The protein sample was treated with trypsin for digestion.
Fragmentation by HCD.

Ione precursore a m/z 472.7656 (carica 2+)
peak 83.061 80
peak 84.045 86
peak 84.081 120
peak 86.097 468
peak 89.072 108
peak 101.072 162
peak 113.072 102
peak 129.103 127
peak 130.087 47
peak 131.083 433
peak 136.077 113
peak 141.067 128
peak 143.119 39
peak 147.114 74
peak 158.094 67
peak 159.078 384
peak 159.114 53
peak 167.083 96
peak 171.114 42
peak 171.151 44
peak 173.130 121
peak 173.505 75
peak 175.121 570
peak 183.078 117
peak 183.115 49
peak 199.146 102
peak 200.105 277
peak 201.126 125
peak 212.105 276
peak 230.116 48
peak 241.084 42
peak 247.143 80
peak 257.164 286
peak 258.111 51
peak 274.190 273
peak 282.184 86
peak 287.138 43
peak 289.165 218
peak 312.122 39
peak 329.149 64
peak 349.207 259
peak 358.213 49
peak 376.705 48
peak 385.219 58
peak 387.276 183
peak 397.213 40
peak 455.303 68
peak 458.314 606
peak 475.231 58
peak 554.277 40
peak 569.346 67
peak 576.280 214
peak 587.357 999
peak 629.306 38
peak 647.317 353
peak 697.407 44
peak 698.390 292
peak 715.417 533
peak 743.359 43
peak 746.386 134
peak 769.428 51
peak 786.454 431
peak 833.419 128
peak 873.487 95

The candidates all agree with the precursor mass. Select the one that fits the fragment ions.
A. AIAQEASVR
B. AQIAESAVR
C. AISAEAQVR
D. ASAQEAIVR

D fits best.

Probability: 99%
Fragment assignments:
175.121,y1
274.190,y2
387.276,y3
458.314,y4
587.357,y5
715.417,y6
358.213,y6^2+
786.454,y7
873.487,y8
159.078,b2
230.116,b3
158.094,y1-NH3
257.164,y2-NH3
569.346,y5-H2O
697.407,y6-H2O
698.390,y6-NH3
349.207,y6-H2O^2+
769.428,y7-NH3
385.219,y7-NH3^2+
141.067,b2-H2O
212.105,b3-H2O
131.083,a2
200.105,int AQ
258.111,int QE
287.138,int SAQ
329.149,int AQE
84.045,Imm-E-H2O
86.097,Imm-L/I
101.072,Imm-Q